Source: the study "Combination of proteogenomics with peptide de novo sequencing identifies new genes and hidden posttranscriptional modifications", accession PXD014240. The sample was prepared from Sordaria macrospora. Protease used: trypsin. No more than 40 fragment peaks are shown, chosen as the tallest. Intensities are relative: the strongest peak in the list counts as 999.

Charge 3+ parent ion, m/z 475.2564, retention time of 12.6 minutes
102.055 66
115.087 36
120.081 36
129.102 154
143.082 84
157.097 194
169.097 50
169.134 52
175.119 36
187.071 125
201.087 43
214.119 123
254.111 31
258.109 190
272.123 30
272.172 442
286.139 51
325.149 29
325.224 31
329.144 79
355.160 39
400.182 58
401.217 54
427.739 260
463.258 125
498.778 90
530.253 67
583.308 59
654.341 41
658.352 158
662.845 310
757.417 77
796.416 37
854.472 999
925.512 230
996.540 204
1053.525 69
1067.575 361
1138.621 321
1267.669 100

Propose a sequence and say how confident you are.
1. VGEAAAAPVKEEPR (confidence 0.99)

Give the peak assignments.
175.12 [y1 +R], 272.17 [y2 +P], 401.22 [y3 +E], 530.25 [y4 +E], 658.35 [y5 +K], 757.42 [y6 +V], 854.47 [y7 +P], 427.74 [y7 2+], 925.51 [y8 +A], 463.26 [y8 2+], 996.54 [y9 +A], 498.78 [y9 2+], 1067.58 [y10 +A], 1138.62 [y11 +A], 1267.67 [y12 +E], 662.85 [y13 2+ +G], 157.10 [b2 +VG], 286.14 [b3 +E], 654.34 [y13-NH3 2+], 129.10 [a2], 115.09 [internal-AA-CO], 143.08 [internal-AA], 169.10 [internal-AP], 187.07 [internal-GE], 201.09 [internal-EA], 214.12 [internal-AAA], 254.11 [internal-EAA-H2O], 258.11 [internal-GEA], 272.12 [internal-EAA], 325.22 [internal-PVK], 329.14 [internal-GEAA], 583.31 [internal-PVKEE], 102.06 [E immonium]

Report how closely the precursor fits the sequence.
theoretical_mz=475.2562; error=+0.5 ppm.